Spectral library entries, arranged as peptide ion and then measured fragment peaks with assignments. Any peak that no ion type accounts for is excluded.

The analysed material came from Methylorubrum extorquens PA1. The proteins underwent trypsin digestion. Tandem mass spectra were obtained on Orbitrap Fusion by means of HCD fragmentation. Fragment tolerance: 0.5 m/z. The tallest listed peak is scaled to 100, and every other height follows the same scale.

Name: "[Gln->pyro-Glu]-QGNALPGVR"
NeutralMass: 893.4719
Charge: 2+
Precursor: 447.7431
msms:
- [157.1, 32, "y1-H2O"]
- [169.2, 10, "b2"]
- [175.2, 16, "y1"]
- [266.2, 8, "b3-NH3"]
- [271.1, 7, "y5++"]
- [283.0, 57, "b3"]
- [354.1, 51, "b4"]
- [355.2, 10, "b4 isotope"]
- [428.2, 100, "y4"]
- [541.4, 8, "y5"]
Confidence in the match: 99%

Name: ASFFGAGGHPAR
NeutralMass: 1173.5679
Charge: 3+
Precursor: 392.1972
msms:
- [110.3, 11, "Imm-H"]
- [120.2, 100, "Imm-F"]
- [175.2, 28, "y1"]
- [343.2, 29, "y3"]
- [361.5, 33, "y8++"]
- [537.5, 7, "y5"]
- [594.4, 21, "y6"]
- [665.4, 9, "y7"]
- [722.5, 27, "y8"]
- [723.5, 10, "y8 isotope"]
Confidence in the match: 99%

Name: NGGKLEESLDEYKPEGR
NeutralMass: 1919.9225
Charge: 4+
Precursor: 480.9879
msms:
- [136.1, 7, "Imm-Y"]
- [201.1, 5, "a3"]
- [229.8, 19, "y4++"]
- [232.2, 26, "y2"]
- [293.8, 8, "y5++"]
- [439.8, 14, "y7++"]
- [458.2, 80, "y4"]
- [459.2, 18, "y4 isotope"]
- [497.3, 100, "y8++"]
- [544.8, 5, "y9-H2O++"]
- [553.8, 30, "y9++"]
- [584.2, 6, "y15+++"]
- [586.4, 18, "y5"]
- [588.3, 7, "y10-H2O++"]
- [597.5, 39, "y10++"]
- [661.8, 10, "y11++"]
- [726.6, 10, "y12++"]
- [749.5, 13, "y6"]
- [783.0, 17, "y13++"]
- [993.6, 9, "y8"]
Confidence in the match: 99%